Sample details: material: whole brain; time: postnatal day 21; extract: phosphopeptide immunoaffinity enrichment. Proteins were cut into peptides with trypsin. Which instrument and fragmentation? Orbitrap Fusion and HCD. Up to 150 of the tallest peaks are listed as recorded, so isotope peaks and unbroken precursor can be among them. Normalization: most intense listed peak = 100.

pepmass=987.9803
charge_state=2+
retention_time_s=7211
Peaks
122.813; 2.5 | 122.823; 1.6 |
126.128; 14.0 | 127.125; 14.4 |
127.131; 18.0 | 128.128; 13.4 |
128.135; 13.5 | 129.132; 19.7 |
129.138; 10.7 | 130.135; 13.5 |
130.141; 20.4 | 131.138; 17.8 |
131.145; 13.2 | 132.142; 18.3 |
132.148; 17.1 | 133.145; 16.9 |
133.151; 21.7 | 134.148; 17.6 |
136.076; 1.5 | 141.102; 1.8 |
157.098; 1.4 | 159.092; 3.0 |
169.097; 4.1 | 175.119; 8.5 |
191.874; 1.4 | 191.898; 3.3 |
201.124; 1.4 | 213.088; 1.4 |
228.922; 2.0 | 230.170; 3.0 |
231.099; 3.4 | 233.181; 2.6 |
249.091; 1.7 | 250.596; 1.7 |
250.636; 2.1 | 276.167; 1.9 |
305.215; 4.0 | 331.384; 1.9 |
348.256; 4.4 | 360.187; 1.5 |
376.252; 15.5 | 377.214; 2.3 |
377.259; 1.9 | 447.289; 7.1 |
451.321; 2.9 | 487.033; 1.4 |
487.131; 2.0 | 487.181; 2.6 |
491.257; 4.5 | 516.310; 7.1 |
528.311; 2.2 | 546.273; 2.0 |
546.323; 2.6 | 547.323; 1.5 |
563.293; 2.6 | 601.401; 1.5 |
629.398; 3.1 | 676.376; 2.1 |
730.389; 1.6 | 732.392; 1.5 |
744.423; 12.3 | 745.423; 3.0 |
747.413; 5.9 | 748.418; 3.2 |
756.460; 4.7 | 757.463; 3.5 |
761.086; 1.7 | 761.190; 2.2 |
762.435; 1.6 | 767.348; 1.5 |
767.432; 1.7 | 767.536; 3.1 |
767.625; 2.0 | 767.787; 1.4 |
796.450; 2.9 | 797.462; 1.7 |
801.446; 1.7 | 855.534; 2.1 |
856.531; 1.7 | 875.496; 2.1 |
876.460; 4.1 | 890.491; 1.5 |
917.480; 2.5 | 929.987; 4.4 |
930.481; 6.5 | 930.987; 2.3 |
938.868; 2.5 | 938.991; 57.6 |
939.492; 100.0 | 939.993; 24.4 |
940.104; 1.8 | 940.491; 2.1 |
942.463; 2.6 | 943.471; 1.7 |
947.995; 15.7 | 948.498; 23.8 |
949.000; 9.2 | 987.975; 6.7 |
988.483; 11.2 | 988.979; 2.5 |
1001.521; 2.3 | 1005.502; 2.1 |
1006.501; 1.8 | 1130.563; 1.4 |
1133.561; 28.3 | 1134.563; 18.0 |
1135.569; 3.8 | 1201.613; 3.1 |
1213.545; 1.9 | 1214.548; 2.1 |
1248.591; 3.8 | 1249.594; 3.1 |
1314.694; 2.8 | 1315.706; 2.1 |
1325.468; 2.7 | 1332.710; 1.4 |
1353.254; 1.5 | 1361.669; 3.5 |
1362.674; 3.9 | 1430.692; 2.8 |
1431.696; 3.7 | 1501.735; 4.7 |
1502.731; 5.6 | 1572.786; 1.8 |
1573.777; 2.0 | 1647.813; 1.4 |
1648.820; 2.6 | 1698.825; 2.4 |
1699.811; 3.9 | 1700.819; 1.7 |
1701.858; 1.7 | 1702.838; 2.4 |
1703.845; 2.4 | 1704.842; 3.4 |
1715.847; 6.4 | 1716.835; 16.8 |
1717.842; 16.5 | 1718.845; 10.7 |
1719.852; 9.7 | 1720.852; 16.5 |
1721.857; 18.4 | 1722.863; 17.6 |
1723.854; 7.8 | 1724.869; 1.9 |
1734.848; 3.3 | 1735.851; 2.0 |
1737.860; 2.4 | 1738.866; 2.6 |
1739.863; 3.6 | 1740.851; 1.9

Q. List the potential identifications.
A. [TMTpro]-AAS[Phospho]LDGAEEALWTTR
ID confidence: 99%
Not ruled out: none close

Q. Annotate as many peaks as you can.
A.
- y1+, 175.119
- y2+, 276.167
- y3+, 377.214
- y4+, 563.293
- y5+, 676.376
- y6+, 747.413
- y7+, 876.460
- y8+, 1005.502
- y10+, 1133.561
- y11+, 1248.591
- y12+, 1361.669
- b1+, 376.252
- b2+, 447.289
- y3-NH3+, 360.187
- y4-NH3+, 546.273
- y6-NH3+, 730.389
- y13-H3PO4+, 1430.692
- y14-H3PO4+, 1501.735
- b3-H3PO4+, 516.310
- b4-H3PO4+, 629.398
- b5-H3PO4+, 744.423
- b6-H3PO4+, 801.446
- b8-H3PO4+, 1001.521
- b9-H3PO4+, 1130.563
- b10-H3PO4+, 1201.613
- b11-H3PO4+, 1314.694
- a1+, 348.256
- prec-H3PO4++, 938.991
- prec++, 987.975
- immonium W, 159.092
- whole tag, 305.215
- reporter ion, 126.128
- reporter ion, 127.125
- reporter ion, 127.131
- reporter ion, 128.128
- reporter ion, 128.135
- reporter ion, 129.132
- reporter ion, 129.138
- reporter ion, 130.135
- reporter ion, 130.141
- reporter ion, 131.138
- reporter ion, 131.145
- reporter ion, 132.142
- reporter ion, 132.148
- reporter ion, 133.145
- reporter ion, 133.151
- reporter ion, 134.148
- b1+ isotope, 377.259
- b5-H3PO4+ isotope, 745.423
- y6+ isotope, 748.418
- prec-H3PO4++ isotope, 939.492
- prec-H3PO4++ 2nd isotope, 939.993
- prec-H3PO4++ 3rd isotope, 940.491
- prec++ isotope, 988.483
- prec++ 2nd isotope, 988.979
- y8+ isotope, 1006.501
- y10+ isotope, 1134.563
- y10+ 2nd isotope, 1135.569
- y11+ isotope, 1249.594
- b11-H3PO4+ isotope, 1315.706
- y12+ isotope, 1362.674
- y13-H3PO4+ isotope, 1431.696
- y14-H3PO4+ isotope, 1502.731

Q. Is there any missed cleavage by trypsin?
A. Count: 0.

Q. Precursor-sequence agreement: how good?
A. Since the calculated m/z is 987.9783, the error works out to +2.0 ppm.